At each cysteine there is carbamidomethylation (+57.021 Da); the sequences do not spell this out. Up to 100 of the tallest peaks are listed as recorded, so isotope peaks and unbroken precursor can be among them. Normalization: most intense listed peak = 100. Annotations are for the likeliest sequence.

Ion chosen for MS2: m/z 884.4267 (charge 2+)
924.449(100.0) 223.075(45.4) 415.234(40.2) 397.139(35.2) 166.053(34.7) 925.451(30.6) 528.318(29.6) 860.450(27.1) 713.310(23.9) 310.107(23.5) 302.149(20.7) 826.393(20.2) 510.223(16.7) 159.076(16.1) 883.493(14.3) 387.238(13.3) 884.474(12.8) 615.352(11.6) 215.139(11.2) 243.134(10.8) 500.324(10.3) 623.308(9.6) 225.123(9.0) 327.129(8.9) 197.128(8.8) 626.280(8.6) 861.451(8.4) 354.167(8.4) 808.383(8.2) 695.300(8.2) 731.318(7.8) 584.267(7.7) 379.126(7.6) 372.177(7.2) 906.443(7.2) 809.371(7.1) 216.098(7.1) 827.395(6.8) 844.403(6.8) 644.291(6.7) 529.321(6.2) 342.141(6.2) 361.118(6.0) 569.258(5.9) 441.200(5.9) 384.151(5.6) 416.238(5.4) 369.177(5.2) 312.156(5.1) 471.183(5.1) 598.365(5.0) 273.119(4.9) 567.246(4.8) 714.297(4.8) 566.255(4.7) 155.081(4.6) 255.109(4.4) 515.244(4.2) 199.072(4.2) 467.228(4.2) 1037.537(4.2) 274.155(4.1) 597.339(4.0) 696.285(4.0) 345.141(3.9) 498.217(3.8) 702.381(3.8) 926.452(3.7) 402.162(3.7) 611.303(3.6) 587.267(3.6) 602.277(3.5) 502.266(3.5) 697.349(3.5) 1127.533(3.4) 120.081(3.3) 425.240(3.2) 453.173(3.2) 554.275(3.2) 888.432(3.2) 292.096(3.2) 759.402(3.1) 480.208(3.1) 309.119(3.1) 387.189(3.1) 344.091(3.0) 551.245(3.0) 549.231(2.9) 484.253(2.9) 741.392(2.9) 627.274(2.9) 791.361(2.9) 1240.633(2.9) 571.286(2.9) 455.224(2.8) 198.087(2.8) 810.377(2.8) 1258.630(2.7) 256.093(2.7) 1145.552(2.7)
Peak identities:
F immonium 120.081
internal-PG 155.081
y2-CH4SO 159.076
y1 166.053
internal-SQ-H2O 198.087
a2 215.139
internal-SQ 216.098
y2 223.075
b2-H2O 225.123
b2 243.134
internal-SQG-H2O 255.109
internal-SQG 273.119
y3-H2O 292.096
internal-PGF 302.149
y3 310.107
internal-ESQ-H2O 327.129
internal-ESQ 345.141
b3-H2O 354.167
b3 372.177
y4-H2O 379.126
y4 397.139
internal-ESQG 402.162
internal-IPGF 415.234
internal-IPGF 13C 416.238
b4-H2O 441.200
y5 510.223
internal-PGFLI 528.318
internal-PGFLI 13C 529.321
b5-H2O 569.258
b5 587.267
internal-PGFLIS 615.352
y6 623.308
b6-H2O 626.280
b6 644.291
b7-H2O 713.310
b7-NH3 714.297
b7 731.318
b8-H2O 826.393
b8-H2O 13C 827.395
b8 844.403
y9-CH4SO 860.450
y9-CH4SO 13C 861.451
y9-H2O 906.443
y9 924.449
y9 13C 925.451
y9 13C2 926.452
y10 1037.537
b11-H2O 1127.533
b11 1145.552
b12 1258.630
Best candidate: EIESQGSIPGFLISSGM(ox), probability 0.99
Mods: oxidation on M17 | Molecular formula: C76H122N18O28S | Calculated monoisotopic mass: 1766.8397 Da | Species: Homo sapiens | Neutral mass: 1766.839 Da

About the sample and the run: The material is from Homo sapiens. MS2 fragmentation method: HCD.